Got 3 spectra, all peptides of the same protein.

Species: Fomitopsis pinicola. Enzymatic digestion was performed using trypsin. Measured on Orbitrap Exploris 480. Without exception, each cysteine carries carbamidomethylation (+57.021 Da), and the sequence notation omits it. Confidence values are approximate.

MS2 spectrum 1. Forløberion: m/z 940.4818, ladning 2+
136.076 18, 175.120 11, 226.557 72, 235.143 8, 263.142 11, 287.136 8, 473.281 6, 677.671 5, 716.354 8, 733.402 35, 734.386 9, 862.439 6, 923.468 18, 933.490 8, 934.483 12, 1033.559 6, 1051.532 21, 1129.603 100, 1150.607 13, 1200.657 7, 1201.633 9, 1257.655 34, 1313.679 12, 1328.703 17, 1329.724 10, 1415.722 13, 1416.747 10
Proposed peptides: {"VYTTSAGAPVAEPYAVQR": 0.99}
Annotated peaks:
ion	m/z
y10	1129.603
y6	733.402
y12	1257.655
immonium Y	136.076
y13	1328.703
y14	1415.722
b2	263.142
y1	175.120
a2	235.143
y8	933.490
internal SAGA	287.136
y11	1200.657
y7	862.439
y4	473.281

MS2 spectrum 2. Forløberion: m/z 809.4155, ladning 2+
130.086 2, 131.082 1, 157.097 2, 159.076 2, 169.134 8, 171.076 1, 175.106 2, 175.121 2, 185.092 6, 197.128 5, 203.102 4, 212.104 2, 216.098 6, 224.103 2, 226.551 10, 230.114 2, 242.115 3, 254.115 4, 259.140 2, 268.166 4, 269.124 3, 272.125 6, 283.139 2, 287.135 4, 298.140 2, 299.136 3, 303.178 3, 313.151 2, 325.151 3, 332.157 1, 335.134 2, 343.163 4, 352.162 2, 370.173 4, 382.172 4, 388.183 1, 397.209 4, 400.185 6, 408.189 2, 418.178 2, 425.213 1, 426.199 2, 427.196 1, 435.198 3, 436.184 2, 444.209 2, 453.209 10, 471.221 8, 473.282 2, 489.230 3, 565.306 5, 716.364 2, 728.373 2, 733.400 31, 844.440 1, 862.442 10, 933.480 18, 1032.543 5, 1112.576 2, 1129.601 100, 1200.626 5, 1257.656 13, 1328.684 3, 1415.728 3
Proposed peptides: {"TTSAGAPVAEPYAVQR": 0.99}
Annotated peaks:
ion	m/z
y10	1129.601
y6	733.400
y8	933.480
y12	1257.656
y7	862.442
internal PV-CO	169.134
b6-H2O	471.221
b2-H2O	185.092
internal SAG	216.098
b3-H2O	272.125
b5-H2O	400.185
y10^2+	565.306
y11	1200.626
y9	1032.543
internal PV	197.128
internal APV	268.166
b2	203.102
internal PVAE	397.209
b4-H2O	343.163
internal SAGA	287.135
y14	1415.728
y13	1328.684
b6	489.230
y2	303.178
internal AEP	298.140
a2	175.106
internal SA	159.076
y1	175.121
y4	473.282
y10-NH3	1112.576
y7-H2O	844.440
internal SA-CO	131.082

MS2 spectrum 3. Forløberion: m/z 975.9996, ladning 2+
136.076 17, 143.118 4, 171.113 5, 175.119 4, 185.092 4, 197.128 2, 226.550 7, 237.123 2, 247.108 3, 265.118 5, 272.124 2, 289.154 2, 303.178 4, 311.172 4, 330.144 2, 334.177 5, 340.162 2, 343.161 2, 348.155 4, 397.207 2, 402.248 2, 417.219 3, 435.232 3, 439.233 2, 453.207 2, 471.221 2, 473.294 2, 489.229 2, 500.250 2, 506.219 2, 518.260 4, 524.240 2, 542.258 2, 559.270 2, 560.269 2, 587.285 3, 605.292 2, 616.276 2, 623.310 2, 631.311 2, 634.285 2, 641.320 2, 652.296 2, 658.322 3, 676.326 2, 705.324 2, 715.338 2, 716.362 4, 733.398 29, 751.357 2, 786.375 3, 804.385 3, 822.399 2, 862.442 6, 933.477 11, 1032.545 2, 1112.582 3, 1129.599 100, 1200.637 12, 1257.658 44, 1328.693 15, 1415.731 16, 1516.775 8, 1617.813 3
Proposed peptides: {"AVYTTSAGAPVAEPYAVQR": 0.99}
Annotated peaks:
ion	m/z
y10	1129.599
y12	1257.658
y6	733.398
immonium Y	136.076
y14	1415.731
y13	1328.693
y11	1200.637
y8	933.477
y15	1516.775
y7	862.442
b2	171.113
b3	334.177
internal YT	265.118
y1	175.119
a2	143.118
y2	303.178
b5-H2O	518.260
y16	1617.813
internal YT-H2O	247.108
b9-H2O	804.385
y10-NH3	1112.582
b6-H2O	605.292
y9	1032.545
y3	402.248
internal PVAE	397.207
b8	751.357
internal YT-CO	237.123
b7-H2O	676.326
b6	623.310
b9	822.399
internal PV	197.128

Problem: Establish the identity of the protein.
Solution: Catalase (FOMPIDRAFT_1147363, S8E811, Fomitopsis schrenkii).

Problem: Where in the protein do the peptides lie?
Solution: AVYTTSAGAPVAEPYAVQR (13-31), VYTTSAGAPVAEPYAVQR (14-31), TTSAGAPVAEPYAVQR (16-31).

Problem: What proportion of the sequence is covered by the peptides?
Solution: The coverage comes to 19 of 512 residues, or 4%.